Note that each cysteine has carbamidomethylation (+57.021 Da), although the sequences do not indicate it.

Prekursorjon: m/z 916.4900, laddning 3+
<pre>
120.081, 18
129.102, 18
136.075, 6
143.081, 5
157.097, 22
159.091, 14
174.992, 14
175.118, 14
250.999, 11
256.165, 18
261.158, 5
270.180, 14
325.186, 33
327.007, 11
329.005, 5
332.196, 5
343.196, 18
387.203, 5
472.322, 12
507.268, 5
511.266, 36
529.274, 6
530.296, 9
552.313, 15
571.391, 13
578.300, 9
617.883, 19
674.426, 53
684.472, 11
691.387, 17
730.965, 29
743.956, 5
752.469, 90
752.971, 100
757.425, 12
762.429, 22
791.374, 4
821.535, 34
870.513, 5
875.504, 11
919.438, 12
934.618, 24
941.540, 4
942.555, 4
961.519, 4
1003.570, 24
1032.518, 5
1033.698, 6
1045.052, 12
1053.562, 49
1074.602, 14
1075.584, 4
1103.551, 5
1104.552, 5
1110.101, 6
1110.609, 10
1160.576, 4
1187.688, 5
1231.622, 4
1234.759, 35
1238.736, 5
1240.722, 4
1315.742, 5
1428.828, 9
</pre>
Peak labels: y(1) +R = 175.118 | y(4) +NFA = 507.268 | y(5) +A = 578.300 | y(6) +I = 691.387 | y(7) +A = 762.429 | y(8) +L = 875.504 | y(10) +GA = 1003.570 | y(11) +A = 1074.602 | y(12) +L = 1187.688 | y(13) +Q = 1315.742 | y(14) +L = 1428.828 | y(18)^2 = 961.519 | y(20)^2 +PS = 1053.562 | y(21)^2 +I = 1110.101 | b(1) +[Carbamyl]-V = 143.081 | b(2) +L = 256.165 | b(3) +S = 343.196 | b(4) +W = 529.274 | y(20)-17^2 = 1045.052 | b(3)-18 = 325.186 | b(4)-18 = 511.266 | int(LSW) = 387.203 | F immonium = 120.081 | W immonium = 159.091 | y(21)^2 13C = 1110.609
Putative IDs:
  [Carbamyl]-VLSWIPSNNHQLQLAGALAIANFAR (confident)
PTMs: carbamylation on the N-terminus; Elemental formula: C124H195N37O34; Monoisotopic mass: 2746.4667 Da; Intensity explained: 36%; Backbone bonds with an ion: 17 of 24; From protein: Rap1 GTPase-GDP dissociation stimulator 1 (RAP1GDS1, P52306); Species: Homo sapiens; Order taken from the database: P6-S7, N8-Q11, G16-A17, N22-A24

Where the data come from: Organism: Homo sapiens. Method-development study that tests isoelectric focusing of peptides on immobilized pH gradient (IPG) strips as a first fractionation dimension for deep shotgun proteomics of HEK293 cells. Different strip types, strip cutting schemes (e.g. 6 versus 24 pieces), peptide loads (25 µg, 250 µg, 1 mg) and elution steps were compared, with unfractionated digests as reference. Conditions of this sample: run type: fraction series; strain: HEK293; material: cells; dose: 1 mg peptide; fraction: 06. Proteolytic enzyme: trypsin. Fragmentation | HCD.